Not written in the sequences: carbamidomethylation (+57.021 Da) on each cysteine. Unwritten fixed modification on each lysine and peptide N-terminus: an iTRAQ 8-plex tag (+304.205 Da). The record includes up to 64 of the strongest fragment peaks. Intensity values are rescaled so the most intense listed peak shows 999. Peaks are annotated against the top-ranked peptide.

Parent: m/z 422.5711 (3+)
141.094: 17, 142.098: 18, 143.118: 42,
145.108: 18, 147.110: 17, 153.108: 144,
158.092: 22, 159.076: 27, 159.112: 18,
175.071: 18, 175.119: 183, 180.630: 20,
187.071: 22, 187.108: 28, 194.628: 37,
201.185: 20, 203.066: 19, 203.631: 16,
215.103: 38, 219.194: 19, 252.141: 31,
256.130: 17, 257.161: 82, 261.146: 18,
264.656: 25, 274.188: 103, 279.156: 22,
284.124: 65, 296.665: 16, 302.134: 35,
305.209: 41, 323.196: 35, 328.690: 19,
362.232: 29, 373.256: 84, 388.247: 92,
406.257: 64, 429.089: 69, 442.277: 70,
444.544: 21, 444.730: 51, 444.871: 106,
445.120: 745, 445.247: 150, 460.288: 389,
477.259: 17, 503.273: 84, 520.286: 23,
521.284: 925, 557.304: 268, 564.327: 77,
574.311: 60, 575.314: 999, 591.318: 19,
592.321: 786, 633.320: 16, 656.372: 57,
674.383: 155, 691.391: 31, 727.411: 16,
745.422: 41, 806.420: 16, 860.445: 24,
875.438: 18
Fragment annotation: y1 +R at 175.119, y2 +V at 274.188, y3 +V at 373.256, y4 +S at 460.288, y5 +D at 575.314, y6 +V at 674.383, y7 +A at 745.422, y8 +D at 860.445, b1 +T at 406.257, b2 +D at 521.284, b3 +A at 592.321, b4 +V at 691.391, b5 +D at 806.420, y1-NH3 at 158.092, y2-NH3 at 257.161, y4-H2O at 442.277, y5-H2O at 557.304, y5-H2O^2 at 279.156, y6-H2O at 656.372, y6-H2O^2 at 328.690, y7-H2O at 727.411, b2-H2O at 503.273, b3-H2O at 574.311, b6-H2O at 875.438, a3 at 564.327, internal-DA-CO at 159.076, internal-SV-CO at 159.112, internal-DS-CO at 175.071, internal-DA at 187.071, internal-SV at 187.108, internal-DS at 203.066, internal-VD at 215.103, internal-VDS-H2O at 284.124, internal-VDS at 302.134, whole tag at 305.209
Sequences that fit:
* TDAVDSVVR	high, 99%
PTMs: only the fixed ones | Theoretical neutral mass: 1264.6930 Da | Bonds covered: 8 of 8 | Order not shown by the fragments: none

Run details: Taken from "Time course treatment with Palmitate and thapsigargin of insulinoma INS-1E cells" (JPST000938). Sample: Rattus rattus. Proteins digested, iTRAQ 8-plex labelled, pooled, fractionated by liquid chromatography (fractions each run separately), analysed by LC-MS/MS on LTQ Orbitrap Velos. The sample was digested using trypsin. Data were collected with HCD fragmentation on LTQ Orbitrap Velos.